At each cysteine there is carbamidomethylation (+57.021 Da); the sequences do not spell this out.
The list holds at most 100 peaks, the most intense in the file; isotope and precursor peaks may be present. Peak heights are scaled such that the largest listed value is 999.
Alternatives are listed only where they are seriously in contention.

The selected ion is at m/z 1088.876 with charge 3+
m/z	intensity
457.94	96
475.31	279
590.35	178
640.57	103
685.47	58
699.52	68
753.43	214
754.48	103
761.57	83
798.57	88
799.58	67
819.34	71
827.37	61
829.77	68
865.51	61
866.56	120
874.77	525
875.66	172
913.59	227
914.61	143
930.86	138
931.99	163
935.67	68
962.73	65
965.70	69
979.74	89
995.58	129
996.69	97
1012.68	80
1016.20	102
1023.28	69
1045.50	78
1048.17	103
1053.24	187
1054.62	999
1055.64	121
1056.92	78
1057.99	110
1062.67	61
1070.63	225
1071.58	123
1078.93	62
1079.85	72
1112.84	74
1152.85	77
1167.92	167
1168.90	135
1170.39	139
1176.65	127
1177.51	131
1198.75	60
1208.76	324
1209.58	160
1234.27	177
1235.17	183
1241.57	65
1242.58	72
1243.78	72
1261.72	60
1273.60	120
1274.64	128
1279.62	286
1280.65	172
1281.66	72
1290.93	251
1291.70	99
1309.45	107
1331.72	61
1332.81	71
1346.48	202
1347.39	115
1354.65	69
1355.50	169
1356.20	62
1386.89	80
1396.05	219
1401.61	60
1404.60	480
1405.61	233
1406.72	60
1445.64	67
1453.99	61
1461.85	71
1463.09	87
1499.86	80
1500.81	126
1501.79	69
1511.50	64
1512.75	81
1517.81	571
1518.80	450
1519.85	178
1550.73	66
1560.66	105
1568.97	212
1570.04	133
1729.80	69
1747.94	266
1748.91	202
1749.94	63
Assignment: KDVDVQIDQEAYLPEEIAGGVEIYN[Deamidated]GDRK (secure)
Modifications: deamidation on N25
Chemical formula: C142H222N36O52
Monoisotopic mass: 3263.5834 Da
Bond coverage: 19 of 28
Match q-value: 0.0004
Taxon: Mus musculus
Neutral mass: 3263.606 Da
Order taken from the database: D4-V5, Y12-L13, P14-E15, E16-I17, G19-V21, G26-K29
Assignments:
475.31 y4
590.35 y5
640.57 y12++
685.47 b6
753.43 y6
754.48 y6 isotope
761.57 y14++
798.57 b7
865.51 y16-H2O++
866.56 y7
874.77 y16++
913.59 b8
914.61 b8 isotope
995.58 y8
996.69 y8 isotope
1012.68 y18++
1048.17 y19++
1112.84 y20++
1176.65 y21++
1208.76 y11
1209.58 y11 isotope
1234.27 y22++
1241.57 b11
1261.72 y12-H2O
1279.62 y12
1280.65 y12 isotope
1290.93 y23++
1354.65 y24++
1386.89 b25-H2O++
1404.60 y25++ or b12
1461.85 y26++
1499.86 b13-H2O
1500.81 b13-NH3
1501.79 b13-NH3 isotope
1511.50 y27++
1517.81 b13
1518.80 b13 isotope
1568.97 y28++
1747.94 y16
1748.91 y16 isotope

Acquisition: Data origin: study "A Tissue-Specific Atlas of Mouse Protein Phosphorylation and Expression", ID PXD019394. Species of origin: Mus musculus. enzyme=trypsin. Instrument = LTQ Orbitrap; fragmentation = CID. Fragment tolerance: 0.5 m/z.